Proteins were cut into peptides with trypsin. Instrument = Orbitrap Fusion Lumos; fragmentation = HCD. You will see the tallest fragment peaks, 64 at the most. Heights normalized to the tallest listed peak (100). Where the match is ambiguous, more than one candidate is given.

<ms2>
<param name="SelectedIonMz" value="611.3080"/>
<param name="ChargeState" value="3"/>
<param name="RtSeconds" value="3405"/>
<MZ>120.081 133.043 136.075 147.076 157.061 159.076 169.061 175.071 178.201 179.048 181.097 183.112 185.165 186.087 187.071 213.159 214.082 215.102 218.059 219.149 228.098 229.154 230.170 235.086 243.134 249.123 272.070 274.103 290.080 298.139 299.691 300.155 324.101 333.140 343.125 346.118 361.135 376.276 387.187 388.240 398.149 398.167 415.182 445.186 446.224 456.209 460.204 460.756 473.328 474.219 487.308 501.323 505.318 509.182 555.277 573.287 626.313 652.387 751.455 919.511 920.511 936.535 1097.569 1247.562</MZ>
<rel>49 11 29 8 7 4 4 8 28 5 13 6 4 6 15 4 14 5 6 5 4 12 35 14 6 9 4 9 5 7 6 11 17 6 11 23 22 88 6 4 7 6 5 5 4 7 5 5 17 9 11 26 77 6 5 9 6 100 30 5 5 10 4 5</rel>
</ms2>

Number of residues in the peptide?
Length: 14 residues.

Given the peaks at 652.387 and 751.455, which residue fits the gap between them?
Observed 99.068, residue mass 99.068, matched to valine (V).

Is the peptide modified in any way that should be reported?
Yes, specifically carbamidomethylation on C8 and a TMT 6/10/11-plex tag on K14.

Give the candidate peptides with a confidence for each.
SSGEIVYC(cam)GQVFEK(tmt)
Probability: 99%

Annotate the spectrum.
y1: 376.276
y2: 505.318
y3: 652.387
y4: 751.455
y6: 936.535
b2: 175.071
b4: 361.135
b5: 474.219
b6: 573.287
y2-18: 487.308
y6-17: 919.511
b2-18: 157.061
b3-18: 214.082
b4-18: 343.125
b5-18: 456.209
b6-18: 555.277
a2: 147.076
a4: 333.140
a5: 446.224
internal GE-28: 159.076
internal GE-18: 169.061
internal IV-28: 185.165
internal GQ: 186.087
internal GE: 187.071
internal IV: 213.159
internal C(cam)G: 218.059
internal EI: 243.134
internal SGE: 274.103
internal GEI: 300.155
internal YC(cam): 324.101
internal C(cam)GQ: 346.118
internal SGEI: 387.187
internal C(cam)GQV: 445.186
internal YC(cam)GQ: 509.182
F immonium: 120.081
C(cam) immonium: 133.043
Y immonium: 136.075
intact tag: 230.170
y6-17 13C: 920.511